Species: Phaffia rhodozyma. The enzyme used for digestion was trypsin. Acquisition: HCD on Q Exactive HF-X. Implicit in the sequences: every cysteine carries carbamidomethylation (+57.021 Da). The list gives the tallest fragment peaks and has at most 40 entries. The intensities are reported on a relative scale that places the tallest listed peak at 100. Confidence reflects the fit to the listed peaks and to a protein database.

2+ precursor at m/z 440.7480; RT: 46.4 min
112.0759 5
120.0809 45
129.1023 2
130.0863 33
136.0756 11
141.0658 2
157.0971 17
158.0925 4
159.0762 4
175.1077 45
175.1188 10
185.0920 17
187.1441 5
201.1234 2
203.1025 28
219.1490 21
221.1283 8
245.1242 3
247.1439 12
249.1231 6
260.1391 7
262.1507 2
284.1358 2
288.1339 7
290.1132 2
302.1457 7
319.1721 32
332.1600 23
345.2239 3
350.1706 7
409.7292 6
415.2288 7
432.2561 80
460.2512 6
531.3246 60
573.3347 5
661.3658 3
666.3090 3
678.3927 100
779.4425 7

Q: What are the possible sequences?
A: TTFVLGSR - 99%

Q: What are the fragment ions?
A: 120.0809: imm. F, 158.0925: y1-NH3, 175.1077: a2, 175.1188: y1, 185.0920: b2-H2O, 203.1025: b2, 219.1490: internal FV-CO, 221.1283: internal TF-CO, 245.1242: y2-NH3, 247.1439: internal FV, 249.1231: internal TF, 262.1507: y2, 302.1457: y3-NH3, 319.1721: y3, 332.1600: b3-H2O, 350.1706: b3, 415.2288: y4-NH3, 432.2561: y4, 531.3246: y5, 661.3658: y6-NH3, 678.3927: y6, 779.4425: y7

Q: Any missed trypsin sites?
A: None present.

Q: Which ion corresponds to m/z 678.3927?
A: The m/z 678.3927 peak is y6, meaning the last 6 residues (FVLGSR), charge 1+.